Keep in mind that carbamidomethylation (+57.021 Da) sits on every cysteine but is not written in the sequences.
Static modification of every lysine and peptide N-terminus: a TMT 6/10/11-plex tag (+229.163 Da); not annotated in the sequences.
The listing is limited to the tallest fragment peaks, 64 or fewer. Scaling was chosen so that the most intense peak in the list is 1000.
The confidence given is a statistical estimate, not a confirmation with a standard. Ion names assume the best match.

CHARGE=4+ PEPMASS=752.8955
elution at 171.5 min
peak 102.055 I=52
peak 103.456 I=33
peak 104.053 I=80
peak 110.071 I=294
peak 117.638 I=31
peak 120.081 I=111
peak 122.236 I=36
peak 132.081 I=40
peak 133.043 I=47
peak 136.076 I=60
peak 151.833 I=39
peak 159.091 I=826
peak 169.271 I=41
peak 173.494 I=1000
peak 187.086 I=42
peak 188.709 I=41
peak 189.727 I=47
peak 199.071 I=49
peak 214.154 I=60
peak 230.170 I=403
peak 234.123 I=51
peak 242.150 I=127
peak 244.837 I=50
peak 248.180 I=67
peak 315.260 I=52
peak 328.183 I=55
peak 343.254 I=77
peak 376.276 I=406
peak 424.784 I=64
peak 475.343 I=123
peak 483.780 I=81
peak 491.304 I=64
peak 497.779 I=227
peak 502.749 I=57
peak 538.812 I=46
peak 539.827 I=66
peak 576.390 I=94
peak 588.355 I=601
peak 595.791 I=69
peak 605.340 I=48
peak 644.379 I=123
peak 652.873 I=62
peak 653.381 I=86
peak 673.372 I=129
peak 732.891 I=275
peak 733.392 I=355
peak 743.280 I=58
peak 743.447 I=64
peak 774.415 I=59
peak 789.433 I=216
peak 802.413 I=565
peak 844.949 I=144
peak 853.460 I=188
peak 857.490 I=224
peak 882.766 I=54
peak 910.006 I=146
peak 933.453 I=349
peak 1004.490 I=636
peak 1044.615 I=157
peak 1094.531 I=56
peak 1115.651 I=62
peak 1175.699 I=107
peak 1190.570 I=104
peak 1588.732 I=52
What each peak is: 376.28 (y(1)), 491.30 (y(2)), 424.78 (y(3)^2), 539.83 (y(5)^2), 1175.70 (y(6)), 588.36 (y(6)^2), 652.87 (y(7)^2), 732.89 (y(8)^2), 789.43 (y(9)^2), 853.46 (y(10)^2), 910.01 (y(11)^2), 343.25 (b(1)), 673.37 (b(5)), 802.41 (b(6)), 933.45 (b(7)), 1004.49 (b(8)), 1190.57 (b(9)), 844.95 (y(10)-NH3^2), 315.26 (a(1)), 774.42 (a(6)), 214.15 (internal-LQ-CO), 242.15 (internal-LQ), 102.06 (Imm-E), 104.05 (Imm-M), 133.04 (Imm-C(cam)), 159.09 (Imm-W), 230.17 (intact tag), 653.38 (y(7)^2 isotope), 733.39 (y(8)^2 isotope)
Possible identities:
#1 IGGSEEMAWLQICEPTEKDK 0.99
Bond coverage: 15 of 19
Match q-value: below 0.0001
Measured neutral mass: 3007.553 Da
Residues the ladder does not order: G2-E5, T16-E17

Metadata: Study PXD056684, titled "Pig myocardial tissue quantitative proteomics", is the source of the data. The material is from Sus scrofa domesticus. enzyme=trypsin. The fragmentation method was HCD, and the measurements were made on Orbitrap Fusion.